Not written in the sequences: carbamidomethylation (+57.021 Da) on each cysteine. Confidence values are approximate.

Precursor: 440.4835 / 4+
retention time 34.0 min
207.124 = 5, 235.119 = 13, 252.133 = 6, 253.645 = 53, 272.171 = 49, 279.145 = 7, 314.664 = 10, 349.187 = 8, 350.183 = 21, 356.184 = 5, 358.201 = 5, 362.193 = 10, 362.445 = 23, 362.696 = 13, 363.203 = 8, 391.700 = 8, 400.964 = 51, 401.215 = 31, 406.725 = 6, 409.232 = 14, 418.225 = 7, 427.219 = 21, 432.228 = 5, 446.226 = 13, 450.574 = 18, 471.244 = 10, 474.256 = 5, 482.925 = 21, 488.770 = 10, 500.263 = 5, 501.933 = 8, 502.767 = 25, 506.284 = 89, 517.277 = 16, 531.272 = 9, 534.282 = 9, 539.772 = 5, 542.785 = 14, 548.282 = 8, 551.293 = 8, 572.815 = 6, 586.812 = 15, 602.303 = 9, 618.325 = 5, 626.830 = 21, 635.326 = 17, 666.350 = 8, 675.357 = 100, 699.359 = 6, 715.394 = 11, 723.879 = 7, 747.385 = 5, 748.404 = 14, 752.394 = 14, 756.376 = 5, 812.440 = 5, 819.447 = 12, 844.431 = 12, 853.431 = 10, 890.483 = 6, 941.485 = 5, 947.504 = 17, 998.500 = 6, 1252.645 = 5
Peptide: GTPGPPPAHGAALQ(+0.98)PHPR [very high]
Mods: deamidation on Q14; Formula: C78H119N25O22; Theoretical neutral mass: 1757.8962 Da; Cleavages seen: 14 of 17; From protein: Thyroid receptor-interacting protein 6 (TRIP6, Q15654); Protein positions: 26-43; Taxon: Homo sapiens; Residues the ladder does not order: G1-T2, P7-A8, P17-R18
Interpreted peaks: 207.124 -> int. PH-CO, 235.119 -> int. PH, 252.133 -> int. PGP, 253.645 -> y4²⁺, 272.171 -> y2, 349.187 -> int. PGPP, 362.193 -> y10³⁺, 363.203 -> int. PPPA, 400.964 -> y16⁴⁺, 401.215 -> y16⁴⁺ M+1, 409.232 -> y3, 418.225 -> y12³⁺, 450.574 -> y13³⁺, 474.256 -> y9²⁺, 482.925 -> y14³⁺, 500.263 -> int. PPPAH, 501.933 -> y15³⁺, 506.284 -> y4, 517.277 -> int. PGPPPA, 534.282 -> y16³⁺, 542.785 -> y10²⁺, 626.830 -> y12²⁺, 635.326 -> y5, 723.879 -> y14²⁺, 748.404 -> y6, 752.394 -> y15²⁺, 819.447 -> y7, 890.483 -> y8, 947.504 -> y9, 1252.645 -> y12

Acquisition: This one is from Homo sapiens. Recorded for this sample: run type: fraction series; material: cell lysate tryptic digest; method: 2D SCX-RP UHPLC-MS/MS, long gradients; fraction: SCX 500 mM salt step. Digest: trypsin. The experiment used HCD for fragmentation.